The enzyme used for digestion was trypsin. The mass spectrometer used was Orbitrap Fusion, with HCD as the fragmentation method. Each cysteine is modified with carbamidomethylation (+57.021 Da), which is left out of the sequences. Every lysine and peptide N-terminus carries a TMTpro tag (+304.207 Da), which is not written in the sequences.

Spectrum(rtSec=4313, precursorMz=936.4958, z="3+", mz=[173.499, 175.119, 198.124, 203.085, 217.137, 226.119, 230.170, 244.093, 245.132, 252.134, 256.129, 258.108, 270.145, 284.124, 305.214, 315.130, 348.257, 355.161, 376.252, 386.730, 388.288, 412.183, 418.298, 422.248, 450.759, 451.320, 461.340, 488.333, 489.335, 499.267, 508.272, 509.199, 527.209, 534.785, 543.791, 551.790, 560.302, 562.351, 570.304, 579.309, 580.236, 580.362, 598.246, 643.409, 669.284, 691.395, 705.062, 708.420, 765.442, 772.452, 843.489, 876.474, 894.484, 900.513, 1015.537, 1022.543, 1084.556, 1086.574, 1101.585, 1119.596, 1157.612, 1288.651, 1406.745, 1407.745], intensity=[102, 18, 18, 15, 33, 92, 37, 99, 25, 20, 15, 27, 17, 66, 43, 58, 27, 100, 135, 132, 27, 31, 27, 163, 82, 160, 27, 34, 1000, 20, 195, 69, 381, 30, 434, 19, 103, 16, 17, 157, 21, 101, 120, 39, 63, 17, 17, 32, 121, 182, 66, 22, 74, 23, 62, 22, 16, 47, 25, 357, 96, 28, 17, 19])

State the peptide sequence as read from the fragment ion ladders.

The precursor m/z of 936.4958 at charge 3+ translates to a neutral mass of 2806.466 Da.

y series, C-terminal end first, starting from the mass of water plus a proton (19.018):
y1 451.320: +432.302 = K(+304.21)
y2 580.362: +129.042 = E
y3 708.420: +128.058 = Q
y4 765.442: +57.022 = G
y5 894.484: +129.042 = E
y6 1022.543: +128.059 = Q
y7 1119.596: +97.053 = P
y(n) 1406.745: +287.149 = possibly M + R
MH+ minus the last y ion: 1400.73 = a stretch that the mass alone does not identify

b ladder, read from the N-terminal end, beginning with a proton (1.007):
b1 376.252: +375.245 = A with the terminal +304.21
b2 489.335: +113.083 = L/I
b4 643.409: +154.074 = possibly G + P
b5 772.452: +129.043 = E
b6 843.489: +71.037 = A
b7 900.513: +57.024 = G
b8 1015.537: +115.024 = D
b9 1086.574: +71.037 = A
b10 1157.612: +71.038 = A
b11 1288.651: +131.039 = M

From b 1288.651, y 1406.745 and the neutral mass: 113.08 = L/I

Sequence with mass gaps: AL<gap 154.074>EAGDAAML<gap 287.149>PQEGQEK. L = Leu or Ile.

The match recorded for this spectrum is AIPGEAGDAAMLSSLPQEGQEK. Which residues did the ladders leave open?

154.074 = PG (calculated 154.074)
287.149 = SSL (calculated 287.148)
The peptide's calculated mass is 2806.467 Da.

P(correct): 0.99
Assignments:
198.124  int(PQ-CO)
203.085  int(AM)
217.137  int(ML-CO)
226.119  int(PQ)
244.093  int(AGD)
245.132  int(ML)
258.108  int(QE)
284.124  int(PGE)
305.214  tag ion
315.130  int(QEG)
348.257  a1+
355.161  int(PQE)
376.252  b1+
412.183  int(PQEG)
451.320  y1+
461.340  a2+
489.335  b2+
527.209  int(PGEAGD)
551.790  y7-NH3++
560.302  y7++
562.351  y2-H2O+
580.362  y2+
643.409  b4+
669.284  int(PQEGQE)
691.395  y3-NH3+
708.420  y3+
765.442  y4+
772.452  b5+
843.489  b6+
876.474  y5-H2O+
894.484  y5+
900.513  b7+
1015.537  b8+
1022.543  y6+
1086.574  b9+
1101.585  y7-H2O+
1119.596  y7+
1157.612  b10+
1288.651  b11+
1406.745  y10+
1407.745  y10+ 13C